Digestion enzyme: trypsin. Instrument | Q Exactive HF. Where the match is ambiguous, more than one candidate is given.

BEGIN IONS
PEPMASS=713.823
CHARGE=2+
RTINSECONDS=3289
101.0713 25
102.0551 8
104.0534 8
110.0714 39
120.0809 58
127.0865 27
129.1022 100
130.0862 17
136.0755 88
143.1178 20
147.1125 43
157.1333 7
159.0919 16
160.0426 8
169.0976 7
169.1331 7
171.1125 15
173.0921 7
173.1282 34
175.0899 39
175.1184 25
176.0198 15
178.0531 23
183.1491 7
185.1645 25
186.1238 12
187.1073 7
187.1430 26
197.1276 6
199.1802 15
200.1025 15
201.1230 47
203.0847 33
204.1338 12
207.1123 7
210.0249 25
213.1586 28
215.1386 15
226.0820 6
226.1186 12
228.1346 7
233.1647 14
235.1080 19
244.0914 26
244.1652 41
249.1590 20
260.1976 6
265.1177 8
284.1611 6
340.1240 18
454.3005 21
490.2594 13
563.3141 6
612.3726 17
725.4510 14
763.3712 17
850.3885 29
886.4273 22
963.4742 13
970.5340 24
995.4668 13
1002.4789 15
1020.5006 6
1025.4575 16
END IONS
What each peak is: {"101.0713": "imm. Q", "104.0534": "imm. M", "120.0809": "imm. F", "129.1022": "y1-H2O", "130.0862": "y1-NH3", "147.1125": "y1", "159.0919": "imm. W", "175.0899": "a2", "201.1230": "y2-NH3", "203.0847": "b2", "490.2594": "y5", "763.3712": "y7", "1025.4575": "y9"}
Sequence: AMAQDFSWANSAK
Estimated confidence: 90%
Modified residues: none | Monoisotopic mass: 1425.6347 Da | Matched intensity: 32% | Observed mass: 1425.631 Da | Residues the ladder does not order: A1-M2, A3-Q4, D5-F6, S7-W8, A9-A12